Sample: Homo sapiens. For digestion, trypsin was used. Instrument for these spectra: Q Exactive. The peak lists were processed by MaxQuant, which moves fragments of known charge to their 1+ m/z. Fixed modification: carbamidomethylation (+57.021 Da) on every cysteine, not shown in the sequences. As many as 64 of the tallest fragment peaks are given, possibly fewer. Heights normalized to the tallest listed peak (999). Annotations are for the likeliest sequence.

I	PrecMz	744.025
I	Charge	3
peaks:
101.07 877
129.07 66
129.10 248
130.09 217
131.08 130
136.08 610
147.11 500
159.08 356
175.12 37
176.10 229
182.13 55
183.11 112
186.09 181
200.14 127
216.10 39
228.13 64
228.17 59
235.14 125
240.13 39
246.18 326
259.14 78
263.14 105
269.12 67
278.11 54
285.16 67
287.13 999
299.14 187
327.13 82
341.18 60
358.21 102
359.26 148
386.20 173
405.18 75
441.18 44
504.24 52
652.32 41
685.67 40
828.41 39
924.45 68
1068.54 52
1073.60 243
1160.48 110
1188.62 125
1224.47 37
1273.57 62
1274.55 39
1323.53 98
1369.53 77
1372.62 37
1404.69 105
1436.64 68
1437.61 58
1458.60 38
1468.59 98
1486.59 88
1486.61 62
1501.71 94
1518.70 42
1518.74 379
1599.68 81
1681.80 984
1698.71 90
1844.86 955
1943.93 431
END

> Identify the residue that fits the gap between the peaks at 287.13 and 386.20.
It works out to 99.07, which fits valine (V) (residue mass 99.07).

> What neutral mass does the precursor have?
A neutral mass of 2229.053 Da follows from (m/z − 1.00728) × 3.

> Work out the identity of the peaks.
{"immonium Q": 101.07, "y1-H2O": 129.10, "y1-NH3": 130.09, "a2": 131.08, "immonium Y": 136.08, "y1": 147.11, "b2": 159.08, "int GQ": 186.09, "int QV-CO": 200.14, "int NT": 216.10, "int QV": 228.13, "y2-H2O": 228.17, "int VY-CO": 235.14, "y2": 246.18, "a3": 259.14, "int VY": 263.14, "b3-H2O": 269.12, "int YN": 278.11, "int GQV": 285.16, "b3": 287.13, "int YY-CO": 299.14, "int YY": 327.13, "a4": 358.21, "y3": 359.26, "b4": 386.20, "int YYN": 441.18, "y12++": 652.32, "y10": 1073.60, "y11": 1188.62, "y13": 1404.69, "y14-NH3": 1501.71, "y14": 1518.74, "y15": 1681.80, "y16": 1844.86, "y17": 1943.93}

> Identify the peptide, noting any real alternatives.
TGQVYYNTDDEREGGSVLVK
Probability correct: 99%

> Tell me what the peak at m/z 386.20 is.
The peak at m/z 386.20 is the ion b4, which here means the first 4 residues (TGQV), charge 1+.

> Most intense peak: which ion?
The peak at m/z 287.13 belongs to b3, i.e. the first 3 residues (TGQ), charge 1+.

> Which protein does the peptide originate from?
Grainyhead-like protein 2 homolog (GRHL2, Q6ISB3), residues 493 to 512.

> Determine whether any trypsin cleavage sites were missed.
1 skipped, after R12.